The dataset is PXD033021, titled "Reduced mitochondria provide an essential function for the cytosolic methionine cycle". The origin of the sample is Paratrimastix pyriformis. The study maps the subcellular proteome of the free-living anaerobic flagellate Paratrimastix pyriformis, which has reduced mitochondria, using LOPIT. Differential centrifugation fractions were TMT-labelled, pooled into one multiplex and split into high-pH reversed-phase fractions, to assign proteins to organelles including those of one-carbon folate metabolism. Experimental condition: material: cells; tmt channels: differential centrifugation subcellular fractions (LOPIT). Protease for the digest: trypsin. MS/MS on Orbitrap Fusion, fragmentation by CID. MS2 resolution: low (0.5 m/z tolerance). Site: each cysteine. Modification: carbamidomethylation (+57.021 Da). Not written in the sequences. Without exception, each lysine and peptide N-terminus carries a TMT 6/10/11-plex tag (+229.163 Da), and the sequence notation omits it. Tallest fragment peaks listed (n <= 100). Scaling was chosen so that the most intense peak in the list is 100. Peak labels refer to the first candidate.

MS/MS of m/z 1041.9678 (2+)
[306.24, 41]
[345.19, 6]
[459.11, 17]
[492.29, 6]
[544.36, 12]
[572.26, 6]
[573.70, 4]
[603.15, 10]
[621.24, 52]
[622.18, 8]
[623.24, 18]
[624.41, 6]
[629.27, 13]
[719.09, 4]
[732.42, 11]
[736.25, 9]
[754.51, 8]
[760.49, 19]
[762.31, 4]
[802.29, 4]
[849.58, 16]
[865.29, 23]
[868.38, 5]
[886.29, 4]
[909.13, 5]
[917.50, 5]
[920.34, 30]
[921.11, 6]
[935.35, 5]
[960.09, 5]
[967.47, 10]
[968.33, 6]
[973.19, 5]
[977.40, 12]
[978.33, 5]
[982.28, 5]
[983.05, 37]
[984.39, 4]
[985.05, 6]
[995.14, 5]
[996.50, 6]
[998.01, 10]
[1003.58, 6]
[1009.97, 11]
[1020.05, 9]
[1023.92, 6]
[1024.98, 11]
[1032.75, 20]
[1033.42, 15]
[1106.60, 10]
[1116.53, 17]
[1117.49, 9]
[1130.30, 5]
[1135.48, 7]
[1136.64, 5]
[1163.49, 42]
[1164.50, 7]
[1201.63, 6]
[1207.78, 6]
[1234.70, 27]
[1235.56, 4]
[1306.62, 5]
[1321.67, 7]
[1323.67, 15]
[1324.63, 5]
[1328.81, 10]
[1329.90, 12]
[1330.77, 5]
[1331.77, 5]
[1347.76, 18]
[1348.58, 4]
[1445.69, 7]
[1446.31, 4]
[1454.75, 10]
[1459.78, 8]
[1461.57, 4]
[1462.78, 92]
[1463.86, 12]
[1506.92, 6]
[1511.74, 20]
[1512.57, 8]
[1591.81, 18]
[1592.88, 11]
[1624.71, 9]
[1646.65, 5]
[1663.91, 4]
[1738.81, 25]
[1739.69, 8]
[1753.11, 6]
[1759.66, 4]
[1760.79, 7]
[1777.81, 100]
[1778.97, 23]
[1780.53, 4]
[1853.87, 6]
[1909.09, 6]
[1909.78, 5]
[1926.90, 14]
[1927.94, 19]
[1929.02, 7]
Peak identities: {"306.24": "y2 +MR", "492.29": "y4 +AD", "621.24": "y5 +E", "736.25": "y6 +D", "849.58": "y7 +L", "1106.60": "y9 +WA", "1163.49": "y10 +G", "1323.67": "y11 +C", "1454.75": "y12 +M", "1511.74": "y13 +G", "1624.71": "y14 +L", "1738.81": "y15 +N", "345.19": "b1 +D", "459.11": "b2 +N", "572.26": "b3 +L", "629.27": "b4 +G", "760.49": "b5 +M", "977.40": "b7 +CG", "1234.70": "b9 +WA", "1347.76": "b10 +L", "1462.78": "b11 +D", "1591.81": "b12 +E", "1777.81": "b14 +AD", "1306.62": "y11-NH3", "1445.69": "b11-NH3", "1760.79": "b14-NH3", "544.36": "a3", "732.42": "a5", "920.34": "y8 or b6", "622.18": "y5 isotope", "978.33": "b7 isotope", "1164.50": "y10 isotope", "1235.56": "b9 isotope", "1324.63": "y11 isotope", "1348.58": "b10 isotope", "1463.86": "b11 isotope", "1512.57": "y13 isotope", "1592.88": "b12 isotope", "1739.69": "y15 isotope", "1778.97": "b14 isotope"}
Candidate sequences:
#1 DNLGMCGWALDEADMR (confidence 99%)
Monoisotopic mass: 2081.9172 Da
Bonds covered: 12 of 15
Organism: Paratrimastix pyriformis
Observed mass: 2081.921 Da